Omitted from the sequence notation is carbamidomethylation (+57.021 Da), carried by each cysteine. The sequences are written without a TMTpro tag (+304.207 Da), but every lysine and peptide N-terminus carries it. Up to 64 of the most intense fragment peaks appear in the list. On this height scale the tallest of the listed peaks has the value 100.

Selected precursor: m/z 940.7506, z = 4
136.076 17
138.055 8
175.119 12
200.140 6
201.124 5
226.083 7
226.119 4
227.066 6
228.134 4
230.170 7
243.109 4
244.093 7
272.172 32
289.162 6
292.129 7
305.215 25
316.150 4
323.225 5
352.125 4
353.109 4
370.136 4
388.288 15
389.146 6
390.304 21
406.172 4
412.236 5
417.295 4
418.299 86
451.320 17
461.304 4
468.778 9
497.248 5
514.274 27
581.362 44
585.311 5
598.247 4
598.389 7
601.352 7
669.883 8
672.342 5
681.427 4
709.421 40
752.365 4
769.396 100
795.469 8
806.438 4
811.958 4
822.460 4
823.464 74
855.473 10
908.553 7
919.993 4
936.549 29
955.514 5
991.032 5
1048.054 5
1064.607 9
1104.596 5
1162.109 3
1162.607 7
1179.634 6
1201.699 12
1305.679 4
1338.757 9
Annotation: y8 at 769.40, b1 at 418.30, b4 at 823.46, b2 at 581.36, b3 at 709.42, b5 at 936.55, y5 at 514.27, tag ion at 305.22, a1 at 390.30, immonium Y at 136.08, y1 at 175.12, y9 at 1201.70, y14(2+) at 855.47, b6 at 1064.61, y10 at 1338.76, a4 at 795.47, y10(2+) at 669.88, internal-QD at 244.09, b7-NH3 at 1162.61, internal-YQ at 292.13, a5 at 908.55, y9(2+) at 601.35, b7 at 1179.63, internal-NI-CO at 200.14, y3 at 289.16, y18(2+) at 1048.05, y16(2+) at 955.51, y19(2+) at 1104.60, y7 at 672.34, internal-SL at 201.12, y6 at 585.31, y17(2+) at 991.03, y5-NH3 at 497.25, y8-NH3 at 752.37, internal-QN at 243.11, y15(2+) at 919.99, internal-PQ at 226.12, internal-NI at 228.13, b9-H2O at 1305.68, internal-YQN at 406.17, a3 at 681.43, internal-SLD at 316.15, b4-NH3 at 806.44, y13(2+) at 811.96, y20(2+) at 1162.11
Sequences that fit:
1. IYQNIQDGSLDLNAAESGVQHKPSAPQGGR as its M+1 isotope	0.90
PTMs: only the fixed ones
Chemical formula: C149[13C]14H262N44[15N]4O53
Calculated monoisotopic mass: 3757.9633 Da
Matched intensity: 82%
Measured neutral mass: 3758.973 Da (M+1 peak)
Residues the ladder does not order: G8-L10, G18-Q20, P26-Q27

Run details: This one is from Mus musculus. The study looks for mechanisms of therapeutic escape in CRLF2-rearranged Ph-like acute lymphoblastic leukemia patient-derived xenografts treated in vivo with the JAK inhibitor ruxolitinib. Leukemia cells harvested at five treatment timepoints from two xenograft models were combined in one TMT16 phosphoproteomics pool. The pool was fractionated, and each run is one fraction. Sample details: run type: fraction series; material: leukemia cells from xenograft; health: CRLF2-rearranged Ph-like B-cell acute lymphoblastic leukemia; treatment: ruxolitinib in vivo; extract: TiO2 phosphopeptide enrichment; mixed channels: ruxolitinib 0, 3, 7, 28, 56 days in two xenograft models; fraction: 11. The proteins underwent trypsin digestion. The spectra come from Q Exactive HF, and fragmentation was by HCD.